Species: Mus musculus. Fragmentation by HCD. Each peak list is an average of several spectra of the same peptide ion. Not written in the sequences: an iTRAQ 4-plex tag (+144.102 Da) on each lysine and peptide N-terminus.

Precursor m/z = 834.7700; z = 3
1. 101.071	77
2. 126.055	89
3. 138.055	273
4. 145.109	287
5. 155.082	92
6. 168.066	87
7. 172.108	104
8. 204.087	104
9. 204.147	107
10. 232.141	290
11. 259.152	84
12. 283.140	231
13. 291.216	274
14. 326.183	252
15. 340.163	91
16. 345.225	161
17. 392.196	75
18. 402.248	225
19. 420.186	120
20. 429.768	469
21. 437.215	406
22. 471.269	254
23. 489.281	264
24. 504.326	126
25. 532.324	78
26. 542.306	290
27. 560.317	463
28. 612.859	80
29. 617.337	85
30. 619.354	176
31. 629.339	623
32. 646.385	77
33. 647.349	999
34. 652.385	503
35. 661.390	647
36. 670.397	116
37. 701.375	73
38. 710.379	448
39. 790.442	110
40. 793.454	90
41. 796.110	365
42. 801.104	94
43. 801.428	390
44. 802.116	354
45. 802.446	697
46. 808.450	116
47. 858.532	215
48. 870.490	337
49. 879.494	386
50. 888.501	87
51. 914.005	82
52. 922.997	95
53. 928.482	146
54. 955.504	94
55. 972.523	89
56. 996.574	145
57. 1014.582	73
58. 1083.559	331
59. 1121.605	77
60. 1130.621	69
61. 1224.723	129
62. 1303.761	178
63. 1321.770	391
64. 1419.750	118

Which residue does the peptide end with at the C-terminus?
Lysine [K].

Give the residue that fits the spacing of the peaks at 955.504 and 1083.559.
For a gap of 128.055, the match is glutamine (Q), with residue mass 128.059.

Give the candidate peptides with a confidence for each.
SIGSASPGPGQPPLSS(+79.97)PTRGGVK
Conf.: 0.85
Other contenders: SIGSASPGPGQPPLS(+79.97)SPTRGGVK (0.15)
The doubt is over which residue is modified.

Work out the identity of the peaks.
291.216 = y(1) | 504.326 = y(4) | 858.532 = y(7) | 429.768 = y(7)++ | 1419.750 = y(12) | 710.379 = y(12)++ | 928.482 = y(17)++ | 232.141 = b(1) | 345.225 = b(2) | 402.248 = b(3) | 489.281 = b(4) | 560.317 = b(5) | 647.349 = b(6) | 801.428 = b(8) | 955.504 = b(10) | 1083.559 = b(11) | 1014.582 = y(9)-H3PO4 | 1224.723 = y(11)-H3PO4 | 612.859 = y(11)-H3PO4++ | 1321.770 = y(12)-H3PO4 | 661.390 = y(12)-H3PO4++ | 701.375 = y(12)-H2O++ | 879.494 = y(17)-H3PO4++ | 471.269 = b(4)-H2O | 542.306 = b(5)-H2O | 629.339 = b(6)-H2O | 204.147 = a(1) | 532.324 = a(5) | 619.354 = a(6) | 802.116 = parent-H3PO4+++ | 155.082 = int PG | 283.140 = int PGQ | 340.163 = int GPGQ | 437.215 = int PGPGQ | 101.071 = immonium Q | 145.109 = intact tag | 802.446 = parent-H3PO4+++ iso1

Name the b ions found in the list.
b1, b2, b3, b4, b5, b6, b8, b10 and b11.

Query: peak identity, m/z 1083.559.
At m/z 1083.559: b(11), corresponding to the first 11 residues (SIGSASPGPGQ), charge 1+.

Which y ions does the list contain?
y1, y4, y7, y12 and y17.